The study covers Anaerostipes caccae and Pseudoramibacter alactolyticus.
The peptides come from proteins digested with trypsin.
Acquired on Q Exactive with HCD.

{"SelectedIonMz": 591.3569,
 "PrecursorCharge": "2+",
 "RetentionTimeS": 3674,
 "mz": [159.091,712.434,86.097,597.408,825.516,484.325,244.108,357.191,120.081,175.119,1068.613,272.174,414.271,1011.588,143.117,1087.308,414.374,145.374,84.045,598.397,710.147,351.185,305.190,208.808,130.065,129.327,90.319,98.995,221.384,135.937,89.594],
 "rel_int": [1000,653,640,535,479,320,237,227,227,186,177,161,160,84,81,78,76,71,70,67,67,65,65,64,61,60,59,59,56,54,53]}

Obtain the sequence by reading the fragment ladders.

At charge 2+, a precursor m/z of 591.3569 gives a neutral mass of 1180.699 Da.

From a start of water plus a proton (19.018), the y ions read from the C-terminal end:
y1 175.119: +156.101 = R
y ion 484.325: +309.206 = a gap, left open
y ion 597.408: +113.083 = L/I
y ion 712.434: +115.026 = D
y ion 825.516: +113.082 = L/I
y ion 1011.588: +186.072 = W
y ion 1068.613: +57.025 = G
Spacing between the final y ion and MH+: 113.09 = L/I

These singly charged ions give only part of the sequence: LGWLDL[gap 309.206]R. Each L may be isoleucine.

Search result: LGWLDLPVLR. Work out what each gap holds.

The gap of 309.206 is PVL, calculated 309.205.
Calculated mass 1180.697 Da; observed 1180.699 Da.

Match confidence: 99%
Peak annotations:
86.097 imm(L/I)
143.117 a2
159.091 imm(W)
175.119 y1
244.108 int GW
357.191 b3
484.325 y4
597.408 y5
712.434 y6
825.516 y7
1011.588 y8
1068.613 y9